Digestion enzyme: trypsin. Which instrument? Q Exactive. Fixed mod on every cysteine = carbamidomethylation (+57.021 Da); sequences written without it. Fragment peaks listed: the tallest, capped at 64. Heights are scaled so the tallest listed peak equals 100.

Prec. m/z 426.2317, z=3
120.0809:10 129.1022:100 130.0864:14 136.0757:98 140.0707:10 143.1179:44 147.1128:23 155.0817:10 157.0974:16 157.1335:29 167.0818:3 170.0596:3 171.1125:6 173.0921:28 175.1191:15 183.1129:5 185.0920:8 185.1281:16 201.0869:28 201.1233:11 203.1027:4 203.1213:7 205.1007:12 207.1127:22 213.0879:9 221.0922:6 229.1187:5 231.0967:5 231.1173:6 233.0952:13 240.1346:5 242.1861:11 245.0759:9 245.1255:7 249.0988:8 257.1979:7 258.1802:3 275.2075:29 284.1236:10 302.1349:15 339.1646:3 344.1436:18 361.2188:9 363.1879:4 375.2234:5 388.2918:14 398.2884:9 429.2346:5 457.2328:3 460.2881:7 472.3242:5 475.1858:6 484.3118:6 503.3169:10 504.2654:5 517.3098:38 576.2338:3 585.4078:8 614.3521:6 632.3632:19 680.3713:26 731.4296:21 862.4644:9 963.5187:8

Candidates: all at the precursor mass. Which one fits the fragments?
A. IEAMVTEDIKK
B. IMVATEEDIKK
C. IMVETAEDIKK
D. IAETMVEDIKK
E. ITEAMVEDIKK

Final answer: D, IAETMVEDIKK.

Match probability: 99%
Annotated peaks: 129.10 -> y1-H2O, 130.09 -> y1-NH3, 147.11 -> y1, 157.13 -> a2, 185.13 -> b2, 257.20 -> y2-H2O, 258.18 -> y2-NH3, 275.21 -> y2, 284.12 -> int(AET-H2O), 302.13 -> int(AET), 344.14 -> int(VED), 388.29 -> y3, 457.23 -> int(VEDI), 475.19 -> int(MVED), 503.32 -> y4, 614.35 -> y5-H2O, 632.36 -> y5, 731.43 -> y6, 862.46 -> y7, 963.52 -> y8